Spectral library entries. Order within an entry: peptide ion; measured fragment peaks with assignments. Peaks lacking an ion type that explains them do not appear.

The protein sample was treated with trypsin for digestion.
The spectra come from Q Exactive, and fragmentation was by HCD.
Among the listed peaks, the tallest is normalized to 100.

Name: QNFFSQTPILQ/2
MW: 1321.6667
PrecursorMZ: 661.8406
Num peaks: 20
101.07 10 a1
120.08 78 imm F
129.07 11 y1-H2O
130.05 51 y1-NH3
147.08 100 y1
242.15 33 y2-H2O
243.11 9 b2
243.13 20 y2-NH3
260.16 70 y2
312.19 6 int. TPI
324.23 6 int. PIL
373.15 13 b3-NH3
390.18 16 b3
470.30 20 y4
537.25 5 b4
607.25 5 b5-NH3
835.37 10 b7-H2O
836.36 19 b7-NH3
853.38 10 b7
1045.51 5 b9-H2O
Confidence in the match: confident

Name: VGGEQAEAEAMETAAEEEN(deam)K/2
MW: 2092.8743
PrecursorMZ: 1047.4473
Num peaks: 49
101.07 3 imm Q
129.10 4 a2
147.11 9 y1
187.07 16 int. GE
201.09 14 int. AE
214.12 6 b3
240.10 4 int. EQ-H2O
241.08 4 int. EE-H2O
244.09 24 int. GGE
258.11 7 int. EQ
259.09 15 int. EE
262.14 18 y2
315.13 14 int. GEQ
315.17 6 a4
329.15 8 int. EQA
343.16 24 b4
372.15 21 int. GGEQ
373.17 7 y3-H2O
391.18 5 y3
453.21 8 b5-H2O
454.20 6 b5-NH3
471.22 20 b5
502.22 7 y4-H2O
520.23 26 y4
525.23 7 b6-NH3
542.26 26 b6
649.27 27 y5
653.29 9 b7-H2O
671.30 25 b7
720.31 40 y6
742.33 17 b8
791.35 29 y7
871.38 19 b9
892.39 39 y8
942.41 20 b10
1003.41 5 y9-H2O
1021.44 52 y9
1038.93 5 precursor-NH3++
1073.45 7 b11
1152.48 71 y10
1223.51 93 y11
1334.54 8 y12-H2O
1352.56 78 y12
1423.59 100 y13
1534.64 6 y14-H2O
1552.63 66 y14
1623.67 56 y15
1734.70 5 y16-NH3
1751.71 5 y16
Confidence in the match: confident